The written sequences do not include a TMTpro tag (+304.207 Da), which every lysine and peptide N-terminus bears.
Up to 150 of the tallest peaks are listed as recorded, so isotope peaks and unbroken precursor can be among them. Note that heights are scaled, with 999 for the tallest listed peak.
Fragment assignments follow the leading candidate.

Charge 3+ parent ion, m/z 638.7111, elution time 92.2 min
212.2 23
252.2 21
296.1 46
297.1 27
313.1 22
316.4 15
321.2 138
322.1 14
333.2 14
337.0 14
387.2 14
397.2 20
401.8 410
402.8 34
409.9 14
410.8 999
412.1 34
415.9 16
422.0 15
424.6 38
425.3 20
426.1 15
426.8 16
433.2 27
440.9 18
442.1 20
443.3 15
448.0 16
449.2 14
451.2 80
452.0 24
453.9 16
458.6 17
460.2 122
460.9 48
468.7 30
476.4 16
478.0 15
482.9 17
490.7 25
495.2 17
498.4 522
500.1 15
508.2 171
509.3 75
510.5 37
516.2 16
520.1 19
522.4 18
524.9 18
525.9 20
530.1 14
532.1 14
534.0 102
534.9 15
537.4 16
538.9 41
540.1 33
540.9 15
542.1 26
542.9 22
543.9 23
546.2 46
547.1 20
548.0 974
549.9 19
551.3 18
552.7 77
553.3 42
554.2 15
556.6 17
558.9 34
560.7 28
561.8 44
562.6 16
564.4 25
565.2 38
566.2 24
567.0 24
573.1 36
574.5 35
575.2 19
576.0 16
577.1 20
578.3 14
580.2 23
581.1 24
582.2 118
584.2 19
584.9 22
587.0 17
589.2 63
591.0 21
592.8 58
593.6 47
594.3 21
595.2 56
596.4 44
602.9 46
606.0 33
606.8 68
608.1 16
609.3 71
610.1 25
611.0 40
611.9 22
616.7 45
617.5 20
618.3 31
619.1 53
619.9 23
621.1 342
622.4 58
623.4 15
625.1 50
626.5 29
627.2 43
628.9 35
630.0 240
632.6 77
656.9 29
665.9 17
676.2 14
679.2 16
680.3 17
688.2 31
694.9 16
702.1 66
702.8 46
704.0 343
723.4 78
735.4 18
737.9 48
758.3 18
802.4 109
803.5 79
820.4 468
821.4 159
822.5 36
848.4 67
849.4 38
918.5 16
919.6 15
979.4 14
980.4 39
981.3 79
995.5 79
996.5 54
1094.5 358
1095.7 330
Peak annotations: y(1) (451.2) | y(2) (508.2) | y(3) (609.3) | y(4) (723.4) | y(5) (820.4) | y(5) 2+ (410.8) | y(6) 2+ (460.2) | y(7) 2+ (534.0) | b(5) (848.4) | b(6) (995.5) | b(6) 2+ (498.4) | b(7) (1094.5) | b(7) 2+ (548.0) | b(10) 2+ (704.0) | y(5)-H2O (802.4) | y(8)-NH3 2+ (582.2) | y(1) isotope (452.0) | y(2) isotope (509.3) | y(5) isotope (821.4) | b(5) isotope (849.4) | b(6) isotope (996.5)
Potential peptides:
#1 TLDTIFVPNTGK (confidence 99%)
Modified residues: only the fixed ones
Monoisotopic mass: 1913.1119 Da
Precursor error: -0.2 ppm
Intensity explained: 50%
Backbone bonds with an ion: 7 of 11
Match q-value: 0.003
Order taken from the database: T1-I5

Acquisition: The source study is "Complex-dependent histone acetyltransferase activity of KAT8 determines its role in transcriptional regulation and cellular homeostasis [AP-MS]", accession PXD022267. Sample organism: Homo sapiens. Conditions of this sample: strain: THP-1; material: cells, anti-FLAG immunoprecipitate; treatment: anti-FLAG pull-down; mixed bait: parental, FLAG-KANSL2, FLAG-KANSL3, FLAG-KAT8. Protease for the digest: trypsin. The peptide ions were fragmented by CID; the mass spectrometer was Orbitrap Fusion Lumos. Expect fragment mass errors of up to 0.5 m/z.